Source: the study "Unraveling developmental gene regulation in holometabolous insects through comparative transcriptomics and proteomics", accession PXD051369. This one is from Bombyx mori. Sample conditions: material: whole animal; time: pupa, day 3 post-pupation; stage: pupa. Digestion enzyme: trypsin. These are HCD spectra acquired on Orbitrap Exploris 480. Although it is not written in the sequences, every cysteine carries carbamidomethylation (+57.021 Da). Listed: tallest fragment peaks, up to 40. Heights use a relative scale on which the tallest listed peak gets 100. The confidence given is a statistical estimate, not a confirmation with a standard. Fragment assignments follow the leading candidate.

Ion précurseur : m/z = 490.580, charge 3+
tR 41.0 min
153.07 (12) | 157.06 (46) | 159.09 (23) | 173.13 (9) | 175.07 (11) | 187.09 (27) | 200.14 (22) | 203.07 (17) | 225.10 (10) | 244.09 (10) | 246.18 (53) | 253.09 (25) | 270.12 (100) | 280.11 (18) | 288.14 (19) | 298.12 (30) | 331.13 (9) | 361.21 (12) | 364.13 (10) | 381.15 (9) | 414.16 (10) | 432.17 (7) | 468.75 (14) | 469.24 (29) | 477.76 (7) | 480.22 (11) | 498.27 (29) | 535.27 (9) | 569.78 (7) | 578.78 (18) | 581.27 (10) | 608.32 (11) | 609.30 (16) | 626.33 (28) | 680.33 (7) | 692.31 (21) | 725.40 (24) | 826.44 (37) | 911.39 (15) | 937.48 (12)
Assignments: y6 = 692.31; a2 = 200.14
Sequence: NLVNVTHTEDEAK (tentative, 60%)
Likely interfering peptide: EWSDQTVQHDVK, charge 3, m/z 491.23; its peaks: y2 = 246.18; y3 = 361.21; y4 = 498.27; y5 = 626.33; y6 = 725.40; y7 = 826.44